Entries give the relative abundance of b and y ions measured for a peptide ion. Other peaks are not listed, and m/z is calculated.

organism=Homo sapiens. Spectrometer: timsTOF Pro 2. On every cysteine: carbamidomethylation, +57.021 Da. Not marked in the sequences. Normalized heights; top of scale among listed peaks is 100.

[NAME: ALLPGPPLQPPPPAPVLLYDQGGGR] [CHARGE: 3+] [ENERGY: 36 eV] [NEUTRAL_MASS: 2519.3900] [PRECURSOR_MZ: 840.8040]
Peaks
298.213 -- 68 b3
452.287 -- 38 b5
587.814 -- 100 y11++
589.269 -- 60 y6
646.392 -- 40 b7
720.386 -- 48 y14++
752.332 -- 63 y7
759.476 -- 49 b8
817.438 -- 88 y16++
865.416 -- 21 y8
881.468 -- 55 y17++
887.535 -- 98 b9
978.500 -- 29 y9
984.588 -- 76 b10
1077.569 -- 10 y10
1112.100 -- 77 y22++
1174.621 -- 63 y11
1245.659 -- 45 y12
1342.711 -- 54 y13
1346.783 -- 39 b14
1542.904 -- 32 b16

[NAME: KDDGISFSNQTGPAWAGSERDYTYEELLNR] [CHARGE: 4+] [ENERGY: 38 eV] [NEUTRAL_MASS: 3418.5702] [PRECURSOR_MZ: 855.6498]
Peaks
289.162 -- 53 y2
359.156 -- 23 b3
482.722 -- 94 b9++
515.330 -- 87 y4
529.262 -- 89 b5
546.751 -- 18 b10++
616.294 -- 100 b6
625.786 -- 70 b12++
644.373 -- 44 y5
736.362 -- 42 y11++
763.362 -- 39 b7
773.415 -- 37 y6
800.884 -- 57 y12++
844.400 -- 44 y13++
850.394 -- 47 b8
872.910 -- 57 y14++
908.429 -- 56 y15++
964.437 -- 28 b9
1001.469 -- 81 y16++
1085.514 -- 57 y18++
1114.024 -- 88 y19++
1164.548 -- 69 y20++
1193.543 -- 10 b11
1242.557 -- 54 b23++
1250.565 -- 52 b12
1285.599 -- 52 y22++

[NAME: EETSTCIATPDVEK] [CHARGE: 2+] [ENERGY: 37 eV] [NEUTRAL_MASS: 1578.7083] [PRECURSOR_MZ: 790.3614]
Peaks
447.172 -- 27 b4
688.351 -- 44 y6
759.388 -- 100 y7
872.472 -- 50 y8
1032.503 -- 27 y9
1133.551 -- 62 y10
1220.583 -- 58 y11

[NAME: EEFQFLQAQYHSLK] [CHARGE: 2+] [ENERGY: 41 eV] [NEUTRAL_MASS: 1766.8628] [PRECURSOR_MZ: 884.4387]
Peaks
347.229 -- 100 y3
406.161 -- 61 b3
484.288 -- 51 y4
534.219 -- 39 b4
647.351 -- 34 y5
681.288 -- 48 b5
775.410 -- 44 y6
794.372 -- 51 b6
846.447 -- 24 y7
922.430 -- 58 b7
974.505 -- 54 y8
993.468 -- 48 b8
1087.589 -- 99 y9
1234.658 -- 56 y10
1362.716 -- 44 y11
1421.648 -- 62 b11

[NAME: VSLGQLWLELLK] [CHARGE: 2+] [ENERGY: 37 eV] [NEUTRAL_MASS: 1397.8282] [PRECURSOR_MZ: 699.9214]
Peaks
373.281 -- 60 y3
502.324 -- 45 y4
598.356 -- 100 b6
615.408 -- 71 y5
784.435 -- 76 b7
801.487 -- 95 y6
914.571 -- 79 y7
1099.651 -- 78 y9
1299.767 -- 83 y11

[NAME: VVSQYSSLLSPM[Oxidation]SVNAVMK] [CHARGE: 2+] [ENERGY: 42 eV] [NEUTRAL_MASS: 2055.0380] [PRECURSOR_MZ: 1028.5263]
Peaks
278.153 -- 86 y2
286.176 -- 71 b3
377.222 -- 61 y3
562.302 -- 100 y5
577.298 -- 13 b5
664.330 -- 74 b6
748.402 -- 63 y7
751.362 -- 27 b7
864.446 -- 60 b8
977.530 -- 48 b9
992.490 -- 33 y9
1064.562 -- 44 b10
1079.522 -- 40 y10
1192.606 -- 54 y11
1305.691 -- 50 y12

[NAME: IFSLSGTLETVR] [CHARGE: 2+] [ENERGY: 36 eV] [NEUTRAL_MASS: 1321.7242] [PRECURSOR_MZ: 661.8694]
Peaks
261.160 -- 29 b2
274.187 -- 65 y2
348.192 -- 68 b3
375.235 -- 42 y3
461.276 -- 23 b4
504.278 -- 28 y4
548.308 -- 4 b5
605.329 -- 30 b6
617.362 -- 80 y5
718.409 -- 29 y6
775.431 -- 59 y7
819.461 -- 12 b8
862.463 -- 100 y8
975.547 -- 50 y9
1062.579 -- 73 y10
1209.647 -- 38 y11

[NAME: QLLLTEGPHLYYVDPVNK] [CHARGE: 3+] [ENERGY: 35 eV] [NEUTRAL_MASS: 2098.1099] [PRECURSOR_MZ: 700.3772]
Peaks
242.150 -- 83 b2
261.156 -- 77 y2
457.277 -- 100 y4
499.253 -- 24 y8++
671.372 -- 45 y6
765.883 -- 100 y13++
816.407 -- 64 y14++
834.436 -- 50 y7
872.949 -- 58 y15++
929.491 -- 93 y16++
997.499 -- 46 y8

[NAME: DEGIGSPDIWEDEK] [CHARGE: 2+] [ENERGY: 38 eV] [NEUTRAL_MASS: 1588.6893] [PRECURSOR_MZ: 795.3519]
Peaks
245.077 -- 25 b2
302.098 -- 100 b3
391.182 -- 43 y3
415.182 -- 34 b4
472.204 -- 36 b5
520.225 -- 6 y4
559.236 -- 28 b6
706.304 -- 44 y5
819.388 -- 26 y6
884.400 -- 27 b9
934.415 -- 29 y7
1031.468 -- 35 y8
1070.479 -- 20 b10
1118.500 -- 32 y9
1175.521 -- 58 y10
1199.521 -- 38 b11
1288.606 -- 12 y11
1314.548 -- 27 b12
1345.627 -- 17 y12

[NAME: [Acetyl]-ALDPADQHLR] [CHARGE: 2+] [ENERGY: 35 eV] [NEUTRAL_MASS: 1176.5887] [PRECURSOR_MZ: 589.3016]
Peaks
288.203 -- 54 y2
439.219 -- 75 b4
553.320 -- 44 y4
668.347 -- 100 y5
739.385 -- 27 y6
836.437 -- 56 y7
951.464 -- 34 y8